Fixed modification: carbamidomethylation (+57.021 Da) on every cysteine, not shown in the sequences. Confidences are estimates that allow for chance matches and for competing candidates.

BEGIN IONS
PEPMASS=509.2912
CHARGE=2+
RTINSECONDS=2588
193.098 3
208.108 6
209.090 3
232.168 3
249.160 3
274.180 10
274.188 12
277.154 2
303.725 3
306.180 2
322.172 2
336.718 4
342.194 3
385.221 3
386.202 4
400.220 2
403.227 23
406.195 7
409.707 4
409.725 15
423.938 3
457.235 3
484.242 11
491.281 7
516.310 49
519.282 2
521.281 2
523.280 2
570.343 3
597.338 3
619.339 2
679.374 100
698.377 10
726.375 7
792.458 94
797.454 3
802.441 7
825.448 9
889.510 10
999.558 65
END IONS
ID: QPIYLEVR (0.99)
Mods: none; Share of listed intensity explained: 67%; Backbone bonds with an ion: 6 of 7; Organism: Bos taurus
Assigned peaks:
mz,ion
208.108,b_2-H2O
209.090,b_2-NH3
249.160,internal IY-CO
274.188,y_2
277.154,internal IY
322.172,b_3-NH3
385.221,y_3-H2O
386.202,y_3-NH3
403.227,y_3
406.195,internal YLE
516.310,y_4
519.282,internal IYLE
597.338,b_5-H2O
679.374,y_5
726.375,b_6-H2O
792.458,y_6
825.448,b_7-H2O
889.510,y_7

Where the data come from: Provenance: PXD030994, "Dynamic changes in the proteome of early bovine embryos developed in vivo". Material from Bos taurus was analysed. Conditions of this sample: strain: Holstein (donor dams); material: pooled embryos; setting: developed in vivo; time: 8-12 cell stage. Proteolysis was carried out with trypsin. The mass spectrometer was timsTOF Pro.